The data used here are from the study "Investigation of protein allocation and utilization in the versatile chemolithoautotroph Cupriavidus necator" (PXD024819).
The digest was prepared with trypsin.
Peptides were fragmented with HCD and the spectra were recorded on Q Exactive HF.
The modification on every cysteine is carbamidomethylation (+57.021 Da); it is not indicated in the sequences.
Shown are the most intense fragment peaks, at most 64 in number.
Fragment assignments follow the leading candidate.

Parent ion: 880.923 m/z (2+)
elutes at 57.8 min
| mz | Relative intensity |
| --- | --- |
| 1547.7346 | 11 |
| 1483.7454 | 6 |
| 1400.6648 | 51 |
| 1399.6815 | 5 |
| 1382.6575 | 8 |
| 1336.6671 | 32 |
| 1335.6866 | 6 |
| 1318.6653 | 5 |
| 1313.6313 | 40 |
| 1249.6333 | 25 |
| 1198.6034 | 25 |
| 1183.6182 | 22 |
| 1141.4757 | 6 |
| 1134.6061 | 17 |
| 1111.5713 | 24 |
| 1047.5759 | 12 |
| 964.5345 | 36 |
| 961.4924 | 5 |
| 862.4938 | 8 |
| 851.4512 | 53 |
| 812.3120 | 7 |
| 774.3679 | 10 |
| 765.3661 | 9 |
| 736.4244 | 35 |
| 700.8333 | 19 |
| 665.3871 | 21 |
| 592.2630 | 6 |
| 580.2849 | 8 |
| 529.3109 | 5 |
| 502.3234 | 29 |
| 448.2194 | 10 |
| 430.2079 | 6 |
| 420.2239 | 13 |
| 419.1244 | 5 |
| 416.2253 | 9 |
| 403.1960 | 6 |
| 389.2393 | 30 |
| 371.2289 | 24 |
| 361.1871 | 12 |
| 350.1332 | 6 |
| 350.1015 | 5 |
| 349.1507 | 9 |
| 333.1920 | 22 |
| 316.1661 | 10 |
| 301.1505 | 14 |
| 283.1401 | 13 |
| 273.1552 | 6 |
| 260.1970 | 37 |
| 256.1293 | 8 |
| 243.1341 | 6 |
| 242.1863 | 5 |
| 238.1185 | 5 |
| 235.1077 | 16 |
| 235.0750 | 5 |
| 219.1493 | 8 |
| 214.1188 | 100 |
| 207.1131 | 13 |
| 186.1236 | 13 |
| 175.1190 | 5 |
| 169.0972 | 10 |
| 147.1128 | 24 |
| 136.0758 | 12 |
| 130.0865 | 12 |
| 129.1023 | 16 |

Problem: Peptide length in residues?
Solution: Number of residues: 16.

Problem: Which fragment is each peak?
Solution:
- 129.1023: y1-H2O
- 130.0865: y1-NH3
- 136.0758: immonium Y
- 147.1128: y1
- 186.1236: a3
- 207.1131: internal-FS-CO
- 214.1188: b3
- 235.0750: internal-SM(ox)
- 235.1077: internal-FS
- 242.1863: y2-H2O
- 243.1341: internal-IE
- 260.1970: y2
- 333.1920: a4
- 350.1015: internal-N(deam)SM(ox)
- 350.1332: internal-FSN(deam)
- 361.1871: b4
- 371.2289: y3-H2O
- 389.2393: y3
- 420.2239: a5
- 430.2079: b5-H2O
- 448.2194: b5
- 502.3234: y4
- 665.3871: y5
- 700.8333: y12++
- 736.4244: y6
- 765.3661: y13-H2O++
- 774.3679: y13++
- 851.4512: y7
- 964.5345: y8
- 1047.5759: y9-CH4SO
- 1111.5713: y9
- 1134.6061: y10-CH4SO
- 1198.6034: y10
- 1249.6333: y11-CH4SO
- 1313.6313: y11
- 1336.6671: y12-CH4SO
- 1382.6575: y12-H2O
- 1400.6648: y12
- 1547.7346: y13

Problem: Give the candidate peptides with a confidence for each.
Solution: GGVFSN(deam)SM(ox)IDAYIELK (confidence 0.99)

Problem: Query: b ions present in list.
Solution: b3, b4 and b5.

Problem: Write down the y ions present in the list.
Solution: y1, y2, y3, y4, y5, y6, y7, y8, y9, y10, y11, y12 and y13.